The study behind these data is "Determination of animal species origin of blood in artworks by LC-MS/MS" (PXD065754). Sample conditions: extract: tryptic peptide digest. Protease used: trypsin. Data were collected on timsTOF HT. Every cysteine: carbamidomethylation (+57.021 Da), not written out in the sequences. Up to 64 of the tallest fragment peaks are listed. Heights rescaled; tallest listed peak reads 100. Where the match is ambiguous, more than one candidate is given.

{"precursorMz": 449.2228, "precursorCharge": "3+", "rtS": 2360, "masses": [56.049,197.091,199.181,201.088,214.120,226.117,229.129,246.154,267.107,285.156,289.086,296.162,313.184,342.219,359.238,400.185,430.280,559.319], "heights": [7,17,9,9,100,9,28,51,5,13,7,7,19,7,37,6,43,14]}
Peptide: VNVADCGAEALAR
Estimated probability: 99%
Other contenders: none
Calculated mass: 1344.6456 Da
Precursor error: +0.7 ppm
Intensity explained: 89%
Backbone bonds with an ion: 6 of 12
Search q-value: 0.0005
Order not shown by the fragments: V1-N2, A4-A8, A12-R13
Fragment ions:
214.120  b2+
246.154  y2+
430.280  y4+
359.238  y3+
229.129  y2-NH3+
313.184  b3+
197.091  b2-NH3+
559.319  y5+
285.156  int. NVA
201.088  int. AE
296.162  b3-NH3+
342.219  y3-NH3+